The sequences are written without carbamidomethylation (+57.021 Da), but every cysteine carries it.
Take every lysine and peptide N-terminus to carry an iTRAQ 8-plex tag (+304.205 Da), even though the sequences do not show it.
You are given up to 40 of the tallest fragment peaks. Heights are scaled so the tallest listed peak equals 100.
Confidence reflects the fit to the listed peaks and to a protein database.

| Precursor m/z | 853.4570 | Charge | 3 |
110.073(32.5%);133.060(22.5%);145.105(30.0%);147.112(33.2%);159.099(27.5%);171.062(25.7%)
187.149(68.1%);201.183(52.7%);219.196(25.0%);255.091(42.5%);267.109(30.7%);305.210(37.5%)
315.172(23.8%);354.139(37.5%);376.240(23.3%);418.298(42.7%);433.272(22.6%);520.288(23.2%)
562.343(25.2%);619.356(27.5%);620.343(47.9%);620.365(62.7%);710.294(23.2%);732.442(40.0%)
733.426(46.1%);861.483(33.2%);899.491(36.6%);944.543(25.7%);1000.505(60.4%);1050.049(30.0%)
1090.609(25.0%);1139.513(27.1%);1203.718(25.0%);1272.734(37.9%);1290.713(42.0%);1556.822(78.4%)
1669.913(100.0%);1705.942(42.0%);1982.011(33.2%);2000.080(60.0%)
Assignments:
133.060	y1
418.298	b1
620.365	b3
733.426	b4
861.483	b5
1090.609	b7
1290.713	b9
1556.822	b11
1669.913	b12
899.491	b13 2+
1000.505	b15 2+
1050.049	b16 2+
944.543	b6-H2O
1272.734	b9-H2O
1982.011	b15-H2O
267.109	int. HE
354.139	int. SHE
110.073	Imm-H
Call: LSDLQTQLSHEIQSDVLTIN
Certainty: near certain, 99%
Other contenders: none close
Theoretical neutral mass: 2557.3542 Da; Measured neutral mass: 2557.349 Da; Stretches of unproven order: S2-D3, T6-Q7, L8-S9, H10-E11, S14-D15, L17-I19

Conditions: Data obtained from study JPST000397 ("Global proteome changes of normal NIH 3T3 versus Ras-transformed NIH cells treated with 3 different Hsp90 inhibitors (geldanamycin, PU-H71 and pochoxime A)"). The sample is from Mus musculus. Conditions of this sample: material: cultured fibroblast cells; time: 24 h treatment; medium: DMEM with 10% fetal bovine serum; mixed in run: normal NIH-3T3 and Ras-transformed NIH-3T3 cells treated with vehicle (DMSO), geldanamycin, PU-H71 or pochoxime A. Proteins were digested with trypsin. Measurements were performed with TripleTOF 5600 as the instrument.